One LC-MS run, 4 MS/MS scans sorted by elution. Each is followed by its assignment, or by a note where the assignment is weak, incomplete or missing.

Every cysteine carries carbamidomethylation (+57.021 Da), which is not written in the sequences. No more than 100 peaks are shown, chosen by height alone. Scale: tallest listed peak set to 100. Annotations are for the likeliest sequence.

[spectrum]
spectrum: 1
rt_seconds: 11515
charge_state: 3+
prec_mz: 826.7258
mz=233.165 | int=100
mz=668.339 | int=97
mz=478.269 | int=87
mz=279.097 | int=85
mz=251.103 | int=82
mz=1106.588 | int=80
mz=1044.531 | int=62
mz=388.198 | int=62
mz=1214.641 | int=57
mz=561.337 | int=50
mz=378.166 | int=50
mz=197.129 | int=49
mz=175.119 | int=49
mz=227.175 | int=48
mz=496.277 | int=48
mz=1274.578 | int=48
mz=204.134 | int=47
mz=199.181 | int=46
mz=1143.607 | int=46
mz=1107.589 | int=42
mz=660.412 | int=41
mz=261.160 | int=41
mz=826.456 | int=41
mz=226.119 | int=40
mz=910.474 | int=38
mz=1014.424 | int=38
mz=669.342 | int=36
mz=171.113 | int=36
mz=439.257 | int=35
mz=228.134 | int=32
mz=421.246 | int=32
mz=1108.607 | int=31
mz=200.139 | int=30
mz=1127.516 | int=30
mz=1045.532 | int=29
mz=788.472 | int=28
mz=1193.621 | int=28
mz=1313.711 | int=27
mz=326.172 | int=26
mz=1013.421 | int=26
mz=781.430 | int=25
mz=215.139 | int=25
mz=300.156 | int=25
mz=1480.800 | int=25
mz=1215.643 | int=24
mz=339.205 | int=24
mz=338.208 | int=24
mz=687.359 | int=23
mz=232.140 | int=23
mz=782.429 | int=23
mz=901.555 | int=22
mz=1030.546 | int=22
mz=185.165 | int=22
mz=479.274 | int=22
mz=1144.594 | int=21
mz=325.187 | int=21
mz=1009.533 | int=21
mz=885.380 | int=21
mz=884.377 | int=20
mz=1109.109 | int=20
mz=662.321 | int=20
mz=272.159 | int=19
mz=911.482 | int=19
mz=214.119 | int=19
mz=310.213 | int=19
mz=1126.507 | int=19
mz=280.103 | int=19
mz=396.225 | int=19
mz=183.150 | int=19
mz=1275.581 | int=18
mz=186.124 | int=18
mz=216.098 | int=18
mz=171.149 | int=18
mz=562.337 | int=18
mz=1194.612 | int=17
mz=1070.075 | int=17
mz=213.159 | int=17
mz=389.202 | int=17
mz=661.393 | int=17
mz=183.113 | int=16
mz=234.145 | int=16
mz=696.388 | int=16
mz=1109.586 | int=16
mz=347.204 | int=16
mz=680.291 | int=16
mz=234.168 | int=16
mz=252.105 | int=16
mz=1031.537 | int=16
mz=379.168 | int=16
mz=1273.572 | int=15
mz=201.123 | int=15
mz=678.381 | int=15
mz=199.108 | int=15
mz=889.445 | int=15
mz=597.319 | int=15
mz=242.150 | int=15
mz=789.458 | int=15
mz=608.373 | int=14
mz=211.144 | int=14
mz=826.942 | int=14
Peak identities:
- 668.339: y6
- 781.430: y7 +L
- 910.474: y8 +E
- 1009.533: y9 +V
- 1106.588: y10 +P
- 1193.621: y11 +S
- 597.319: y11 2+
- 680.291: b6
- 496.277: y9-H2O 2+
- 669.342: y6 iso1
- 782.429: y7 iso1
- 911.482: y8 iso1
- 1107.589: y10 iso1
Match: AGMCFINNYNVSPVELPFGGYK as its M+1 isotope
Probability: 0.75
Alternatives: anything else (prob. 0.25)

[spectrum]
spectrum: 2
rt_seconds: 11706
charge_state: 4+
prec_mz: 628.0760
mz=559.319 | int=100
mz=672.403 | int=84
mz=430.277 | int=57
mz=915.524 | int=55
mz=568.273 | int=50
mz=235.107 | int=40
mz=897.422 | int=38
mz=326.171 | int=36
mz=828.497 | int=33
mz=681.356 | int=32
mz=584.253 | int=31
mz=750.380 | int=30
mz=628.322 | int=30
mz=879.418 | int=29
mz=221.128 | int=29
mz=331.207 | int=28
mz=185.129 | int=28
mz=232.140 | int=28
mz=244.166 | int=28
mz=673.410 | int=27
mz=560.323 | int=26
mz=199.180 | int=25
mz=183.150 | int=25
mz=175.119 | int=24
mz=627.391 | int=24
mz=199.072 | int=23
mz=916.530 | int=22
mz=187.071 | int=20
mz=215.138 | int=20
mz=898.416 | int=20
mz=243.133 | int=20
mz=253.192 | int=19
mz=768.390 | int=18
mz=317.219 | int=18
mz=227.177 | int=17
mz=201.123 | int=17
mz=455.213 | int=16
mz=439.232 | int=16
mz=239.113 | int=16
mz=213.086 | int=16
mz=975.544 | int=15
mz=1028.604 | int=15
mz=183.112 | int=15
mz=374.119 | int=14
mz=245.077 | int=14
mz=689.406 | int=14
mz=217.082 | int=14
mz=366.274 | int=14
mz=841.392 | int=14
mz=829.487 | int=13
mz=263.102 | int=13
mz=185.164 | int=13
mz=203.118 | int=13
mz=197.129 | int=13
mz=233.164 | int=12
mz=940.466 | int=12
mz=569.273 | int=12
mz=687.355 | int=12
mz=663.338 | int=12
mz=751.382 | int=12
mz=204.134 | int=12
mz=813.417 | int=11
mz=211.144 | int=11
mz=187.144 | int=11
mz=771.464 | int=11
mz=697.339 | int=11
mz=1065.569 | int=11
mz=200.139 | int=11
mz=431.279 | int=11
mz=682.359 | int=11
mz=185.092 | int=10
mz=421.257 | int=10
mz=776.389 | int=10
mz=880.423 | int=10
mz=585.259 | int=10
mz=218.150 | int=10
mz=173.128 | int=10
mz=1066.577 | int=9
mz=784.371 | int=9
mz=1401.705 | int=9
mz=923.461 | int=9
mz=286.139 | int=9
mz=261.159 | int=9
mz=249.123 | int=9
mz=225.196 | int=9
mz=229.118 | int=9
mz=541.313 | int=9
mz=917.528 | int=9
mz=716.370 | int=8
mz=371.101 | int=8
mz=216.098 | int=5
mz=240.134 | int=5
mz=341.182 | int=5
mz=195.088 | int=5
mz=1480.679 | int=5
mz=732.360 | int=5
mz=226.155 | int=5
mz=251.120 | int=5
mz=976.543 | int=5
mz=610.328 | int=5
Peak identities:
- 175.119: y1 +R
- 232.140: y2 +G
- 331.207: y3 +V
- 430.277: y4 +V
- 559.319: y5 +E
- 672.403: y6 +I
- 771.464: y7 +V
- 828.497: y8 +G
- 915.524: y9 +S
- 1028.604: y10 +I
- 1401.705: y13 +DEE
- 239.113: b2 +HT
- 439.232: b4 +TV
- 568.273: b5 +E
- 681.356: b6 +L
- 341.182: b6 2+
- 768.390: b7 +S
- 897.422: b8 +E
- 1480.679: b13
- 541.313: y5-H2O
- 663.338: b6-H2O
- 750.380: b7-H2O
- 879.418: b8-H2O
- 173.128: int(TV-CO)
- 183.112: int(TV-H2O)
- 183.150: int(PL-CO)
- 199.072: int(SE-H2O)
- 201.123: int(TV)
- 211.144: int(PL)
- 215.138: int(EL-CO)
- 217.082: int(SE)
- 229.118: int(VE)
- 243.133: int(EL)
- 245.077: int(DE)
- 326.171: int(PLD)
- 374.119: int(DEE)
- 455.213: int(EPLD)
- 584.253: int(PLDEE)
- 697.339: int(PLDEEI)
- 431.279: y4 iso1
- 560.323: y5 iso1
- 569.273: b5 iso1
- 585.259: int(PLDEE) iso1
- 673.410: y6 iso1
- 682.359: b6 iso1
- 751.382: b7-H2O iso1
- 880.423: b8-H2O iso1
- 916.530: y9 iso1
- 917.528: y9 iso2
Match: HTTVELSEPLDEEISGVIEVVGR as its M+1 isotope
Probability: 0.99
Share of listed intensity explained: 62% | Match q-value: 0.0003

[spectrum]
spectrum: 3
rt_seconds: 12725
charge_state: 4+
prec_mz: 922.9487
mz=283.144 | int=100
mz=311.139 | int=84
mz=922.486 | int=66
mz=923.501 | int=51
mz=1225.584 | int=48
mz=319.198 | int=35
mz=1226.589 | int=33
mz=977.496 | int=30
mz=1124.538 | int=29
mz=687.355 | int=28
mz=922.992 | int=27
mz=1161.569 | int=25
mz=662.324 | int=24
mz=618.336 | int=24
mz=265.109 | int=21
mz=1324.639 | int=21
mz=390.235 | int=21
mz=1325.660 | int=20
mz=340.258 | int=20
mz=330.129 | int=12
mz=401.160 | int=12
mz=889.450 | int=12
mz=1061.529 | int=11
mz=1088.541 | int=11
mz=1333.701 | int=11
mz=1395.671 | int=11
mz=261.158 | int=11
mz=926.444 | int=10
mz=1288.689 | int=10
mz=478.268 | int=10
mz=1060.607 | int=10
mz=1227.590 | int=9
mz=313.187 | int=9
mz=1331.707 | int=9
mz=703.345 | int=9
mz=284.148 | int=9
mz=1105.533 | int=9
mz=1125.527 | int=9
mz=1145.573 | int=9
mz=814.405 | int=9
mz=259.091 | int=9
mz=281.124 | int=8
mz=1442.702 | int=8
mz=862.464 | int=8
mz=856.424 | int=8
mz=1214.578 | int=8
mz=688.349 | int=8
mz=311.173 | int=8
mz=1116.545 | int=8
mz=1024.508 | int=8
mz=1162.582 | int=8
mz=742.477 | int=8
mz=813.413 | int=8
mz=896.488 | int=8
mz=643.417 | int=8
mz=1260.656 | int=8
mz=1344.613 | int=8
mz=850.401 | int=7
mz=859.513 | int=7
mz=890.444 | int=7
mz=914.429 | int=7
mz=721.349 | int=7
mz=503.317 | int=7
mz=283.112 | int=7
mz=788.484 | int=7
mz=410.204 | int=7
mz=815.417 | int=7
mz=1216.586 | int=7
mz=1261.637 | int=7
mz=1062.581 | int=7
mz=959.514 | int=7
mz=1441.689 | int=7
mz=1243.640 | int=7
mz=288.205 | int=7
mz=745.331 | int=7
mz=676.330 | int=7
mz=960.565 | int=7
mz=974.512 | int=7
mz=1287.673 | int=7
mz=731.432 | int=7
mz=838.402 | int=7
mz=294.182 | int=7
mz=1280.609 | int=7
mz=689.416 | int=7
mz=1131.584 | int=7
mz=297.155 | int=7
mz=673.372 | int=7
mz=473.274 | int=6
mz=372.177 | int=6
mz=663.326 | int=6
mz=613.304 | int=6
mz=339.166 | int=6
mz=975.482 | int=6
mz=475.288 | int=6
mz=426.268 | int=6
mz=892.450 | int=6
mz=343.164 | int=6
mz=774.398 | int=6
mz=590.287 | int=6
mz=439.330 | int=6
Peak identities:
- 319.198: y3 +TAK
- 390.235: y4 +A
- 503.317: y5 +L
- 618.336: y6 +D
- 731.432: y7 +L
- 862.464: y8 +M
- 977.496: y9 +D
- 1124.538: y10 +M[+15.9949]
- 1225.584: y11 +T
- 613.304: y11 2+
- 1324.639: y12 +V
- 1395.671: y13 +A
- 892.450: y25 3+
- 311.139: b2 +YF
- 410.204: b3 +V
- 914.429: b9
- 1260.656: y12-CH4SO
- 1024.508: y19-NH3 2+
- 283.144: a2
- 330.129: int(AEE)
- 284.148: a2 iso1
- 1226.589: y11 iso1
- 1227.590: y11 iso2
Match: YFVSSGSVSVHADSTVQVLAEEAVTM[+15.9949]DMLDLATAK as its M+1 isotope
Probability: 0.65
Alternatives: YFVSSGSVSVHADSTVQ[+0.9840]VLAEEAVTM[+15.9949]DMLDLATAK (prob. 0.20)
Deamidation and a 13C precursor both add about 1 Da.

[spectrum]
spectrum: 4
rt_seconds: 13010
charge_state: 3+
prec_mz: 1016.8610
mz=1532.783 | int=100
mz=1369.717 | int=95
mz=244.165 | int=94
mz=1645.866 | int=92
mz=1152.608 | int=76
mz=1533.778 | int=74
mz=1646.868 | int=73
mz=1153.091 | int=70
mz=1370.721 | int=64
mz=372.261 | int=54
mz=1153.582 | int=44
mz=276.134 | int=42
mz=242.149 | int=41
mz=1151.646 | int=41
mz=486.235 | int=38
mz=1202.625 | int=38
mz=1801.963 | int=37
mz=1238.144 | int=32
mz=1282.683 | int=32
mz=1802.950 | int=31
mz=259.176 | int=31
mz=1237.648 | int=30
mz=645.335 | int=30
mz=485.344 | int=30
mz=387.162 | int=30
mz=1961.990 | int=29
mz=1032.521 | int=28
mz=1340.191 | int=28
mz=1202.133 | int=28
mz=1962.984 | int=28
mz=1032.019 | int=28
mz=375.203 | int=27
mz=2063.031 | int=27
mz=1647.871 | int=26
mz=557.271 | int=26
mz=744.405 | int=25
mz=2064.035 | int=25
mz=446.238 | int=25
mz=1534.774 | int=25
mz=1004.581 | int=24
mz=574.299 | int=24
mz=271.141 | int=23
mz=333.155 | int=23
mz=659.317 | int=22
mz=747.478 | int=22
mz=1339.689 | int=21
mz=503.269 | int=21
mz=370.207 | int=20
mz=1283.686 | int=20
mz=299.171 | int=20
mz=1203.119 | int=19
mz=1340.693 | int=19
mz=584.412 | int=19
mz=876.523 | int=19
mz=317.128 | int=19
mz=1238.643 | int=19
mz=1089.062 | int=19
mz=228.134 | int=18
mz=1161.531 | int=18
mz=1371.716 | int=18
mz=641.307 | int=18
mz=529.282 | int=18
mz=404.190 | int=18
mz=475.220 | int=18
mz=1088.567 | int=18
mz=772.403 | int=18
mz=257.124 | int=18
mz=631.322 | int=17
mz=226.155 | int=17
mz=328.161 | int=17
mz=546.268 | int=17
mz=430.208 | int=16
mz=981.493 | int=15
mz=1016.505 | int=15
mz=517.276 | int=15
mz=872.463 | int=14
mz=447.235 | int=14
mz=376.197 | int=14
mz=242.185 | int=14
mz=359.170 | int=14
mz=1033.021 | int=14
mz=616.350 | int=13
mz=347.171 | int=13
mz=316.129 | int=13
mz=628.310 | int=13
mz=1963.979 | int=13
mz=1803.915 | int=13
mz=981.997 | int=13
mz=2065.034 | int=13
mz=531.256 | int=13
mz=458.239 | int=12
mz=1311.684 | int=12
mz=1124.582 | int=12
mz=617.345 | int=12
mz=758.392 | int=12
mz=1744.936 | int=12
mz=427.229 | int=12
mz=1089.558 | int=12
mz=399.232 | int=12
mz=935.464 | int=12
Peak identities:
- 244.165: y2 +PK
- 372.261: y3 +K
- 485.344: y4 +L
- 584.412: y5 +V
- 747.478: y6 +Y
- 876.523: y7 +E
- 1004.581: y8 +Q
- 1151.646: y9 +F
- 1282.683: y10 +M
- 1369.717: y11 +S
- 1532.783: y12 +Y
- 1645.866: y13 +L
- 1744.936: y14 +V
- 1801.963: y15 +G
- 1961.990: y16 +C
- 981.493: y16 2+
- 2063.031: y17 +T
- 1032.019: y17 2+
- 1088.567: y18 2+ +L
- 1202.133: y21 2+ +VGA
- 1237.648: y22 2+ +A
- 1339.689: y24 2+ +GF
- 242.149: b3 +VAA
- 370.207: b4 +Q
- 427.229: b5 +G
- 574.299: b6 +F
- 645.335: b7 +A
- 744.405: b8 +V
- 872.463: b10 +GA
- 226.155: y2-H2O
- 557.271: b6-NH3
- 628.310: b7-NH3
- 617.345: a7
- 228.134: int(AVG)
- 242.185: int(LK)
- 257.124: int(AQG)
- 271.141: int(AAQ)
- 276.134: int(FQ)
- 299.171: int(AVGA)
- 317.128: int(CGV)
- 328.161: int(AAQG)
- 333.155: int(QGF)
- 375.203: int(GFAV)
- 404.190: int(AQGF)
- 981.997: y16 2+ iso1
- 1032.521: y17 2+ iso1
- 1033.021: y17 2+ iso2
- 1089.062: y18 2+ iso1
- 1089.558: y18 2+ iso2
- 1202.625: y21 2+ iso1
- 1203.119: y21 2+ iso2
- 1238.144: y22 2+ iso1
- 1238.643: y22 2+ iso2
- 1283.686: y10 iso1
- 1340.191: y24 2+ iso1
- 1340.693: y24 2+ iso2
- 1370.721: y11 iso1
- 1371.716: y11 iso2
- 1533.778: y12 iso1
- 1534.774: y12 iso2
- 1646.868: y13 iso1
- 1647.871: y13 iso2
- 1962.984: y16 iso1
- 1963.979: y16 iso2
- 2064.035: y17 iso1
- 2065.034: y17 iso2
Match: VAAQGFAVGALTCGVLYSMFQEYVLKPK as its M+1 isotope
Probability: 0.99
Share of listed intensity explained: 73% | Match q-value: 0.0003

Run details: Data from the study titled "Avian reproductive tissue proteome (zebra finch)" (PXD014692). Sample: Taeniopygia guttata. Sample conditions: run type: fraction series; extract: RIPA buffer protein extract, SDS-PAGE in-gel tryptic digest. Digested with trypsin. Measured on Q Exactive (HCD).